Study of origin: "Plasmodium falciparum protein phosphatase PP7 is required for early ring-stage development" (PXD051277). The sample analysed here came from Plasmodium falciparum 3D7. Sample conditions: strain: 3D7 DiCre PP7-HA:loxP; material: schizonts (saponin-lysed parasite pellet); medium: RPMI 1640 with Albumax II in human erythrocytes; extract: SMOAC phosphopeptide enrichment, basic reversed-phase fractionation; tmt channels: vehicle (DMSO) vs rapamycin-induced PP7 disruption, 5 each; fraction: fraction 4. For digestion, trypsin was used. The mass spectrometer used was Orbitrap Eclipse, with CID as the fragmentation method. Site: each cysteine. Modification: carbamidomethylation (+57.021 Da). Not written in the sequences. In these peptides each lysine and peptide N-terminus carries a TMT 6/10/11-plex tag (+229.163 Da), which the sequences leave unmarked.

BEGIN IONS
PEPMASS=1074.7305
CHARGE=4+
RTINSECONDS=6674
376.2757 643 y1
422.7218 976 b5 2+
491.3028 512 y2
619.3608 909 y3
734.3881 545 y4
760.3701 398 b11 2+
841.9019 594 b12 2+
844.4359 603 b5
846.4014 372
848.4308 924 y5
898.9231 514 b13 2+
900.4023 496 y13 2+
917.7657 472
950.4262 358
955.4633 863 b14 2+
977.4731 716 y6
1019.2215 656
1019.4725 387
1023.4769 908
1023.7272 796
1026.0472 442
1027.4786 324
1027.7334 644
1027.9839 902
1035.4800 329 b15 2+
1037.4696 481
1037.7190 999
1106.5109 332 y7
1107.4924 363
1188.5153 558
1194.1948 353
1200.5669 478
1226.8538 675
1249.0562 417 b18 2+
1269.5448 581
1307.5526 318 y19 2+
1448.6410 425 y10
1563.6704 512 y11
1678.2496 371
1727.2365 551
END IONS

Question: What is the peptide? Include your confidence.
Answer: RIDDDGIYNNNYNICS[+79.9663]FIHVDNNNEENDQDK
ID confidence: secure